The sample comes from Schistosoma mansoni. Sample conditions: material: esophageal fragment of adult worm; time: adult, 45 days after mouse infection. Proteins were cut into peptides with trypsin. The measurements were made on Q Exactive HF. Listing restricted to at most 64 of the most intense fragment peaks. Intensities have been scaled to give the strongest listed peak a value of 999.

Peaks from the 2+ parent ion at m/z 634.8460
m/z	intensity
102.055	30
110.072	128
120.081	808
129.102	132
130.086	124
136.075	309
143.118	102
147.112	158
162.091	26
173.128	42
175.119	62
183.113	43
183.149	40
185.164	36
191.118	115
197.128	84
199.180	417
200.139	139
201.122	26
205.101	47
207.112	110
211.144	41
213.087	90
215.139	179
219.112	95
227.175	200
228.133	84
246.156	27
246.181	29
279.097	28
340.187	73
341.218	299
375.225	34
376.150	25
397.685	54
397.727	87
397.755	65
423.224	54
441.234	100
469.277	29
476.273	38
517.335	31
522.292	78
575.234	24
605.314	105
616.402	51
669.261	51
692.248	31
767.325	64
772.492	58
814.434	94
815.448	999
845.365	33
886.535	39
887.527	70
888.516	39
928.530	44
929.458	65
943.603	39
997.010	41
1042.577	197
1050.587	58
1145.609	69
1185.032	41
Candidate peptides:
* FAYDGVVTAVVK, probability 0.99
Mods: none; Error: -3.0 ppm; Cleavages seen: 7 of 11; Taxon: Schistosoma mansoni; Precursor neutral mass: 1267.677 Da; Order not fixed by the main ion series: F1-A2, G5-V6, T8-V10
Fragment annotation:
147.112 y1
246.181 y2
517.335 y5
616.402 y6
772.492 y8
887.527 y9
1050.587 y10
219.112 b2
129.102 y1-H2O
130.086 y1-NH3
191.118 a2
120.081 F immonium
136.075 Y immonium
Likely also present: LINIPLETVEK, charge 2, m/z 634.88; its peaks: b2 227.175, b3 341.218, y3 375.225, y4 476.273, y5 605.314, y7 815.448, y8 928.530, y9 1042.577